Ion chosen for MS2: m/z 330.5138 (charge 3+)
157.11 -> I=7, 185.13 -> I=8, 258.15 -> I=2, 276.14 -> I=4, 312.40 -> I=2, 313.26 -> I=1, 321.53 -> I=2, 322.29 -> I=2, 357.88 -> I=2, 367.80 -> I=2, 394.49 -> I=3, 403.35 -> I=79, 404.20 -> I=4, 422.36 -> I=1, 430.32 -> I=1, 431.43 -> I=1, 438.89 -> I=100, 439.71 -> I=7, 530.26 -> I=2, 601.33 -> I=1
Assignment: LAANSKEEK
Confidence in the match: high
Mods: none; Calculated monoisotopic mass: 988.5189 Da; Bonds covered: 3 of 8; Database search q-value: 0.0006; Order taken from the database: A3-E7, E8-K9
Ion assignments: 157.11 -> a2+, 185.13 -> b2+, 276.14 -> y2+, 403.35 -> y7++, 438.89 -> y8++

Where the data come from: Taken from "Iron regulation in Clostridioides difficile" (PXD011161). Sample source (organism): Clostridioides difficile 050-P50-2011. Sample details: material: cells (cytoplasmic proteome); genotype: wild type; treatment: low iron; dose: 0.2 µM iron; time: exponential growth phase; medium: Clostridium difficile minimal medium (CDMM). Proteolytic enzyme: trypsin. Instrument: LTQ Orbitrap Elite; fragmentation: CID. Fragment masses are of low resolution, good to about 0.5 m/z.